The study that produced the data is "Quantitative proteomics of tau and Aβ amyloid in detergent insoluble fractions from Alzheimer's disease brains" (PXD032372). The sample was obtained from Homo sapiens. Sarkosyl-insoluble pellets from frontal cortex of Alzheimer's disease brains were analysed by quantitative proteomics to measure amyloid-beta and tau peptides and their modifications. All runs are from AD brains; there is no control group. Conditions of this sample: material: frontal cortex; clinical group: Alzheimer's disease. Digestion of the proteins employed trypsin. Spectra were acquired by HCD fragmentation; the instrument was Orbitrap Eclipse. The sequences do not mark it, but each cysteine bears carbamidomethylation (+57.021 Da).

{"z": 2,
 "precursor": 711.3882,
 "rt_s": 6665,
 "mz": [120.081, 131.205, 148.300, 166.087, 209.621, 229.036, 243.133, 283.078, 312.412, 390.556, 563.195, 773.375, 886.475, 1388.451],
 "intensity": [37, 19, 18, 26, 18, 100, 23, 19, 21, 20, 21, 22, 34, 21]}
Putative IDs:
- ELLICSGILGSIF 0.85
Elemental formula: C65H108N14O19S | Error: -1.2 ppm | Matched intensity: 36% | Bonds covered: 4 of 12 | From protein: Dedicator of cytokinesis protein 3 (DOCK3, Q8IZD9) | Taxon: Homo sapiens | Precursor neutral mass: 1420.762 Da | Residues whose order the peaks leave open: E1-L2, L3-G7, L9-I12
Peak assignments:
mz,ion
166.087,y1
243.133,b2
773.375,b7
886.475,b8
120.081,imm. F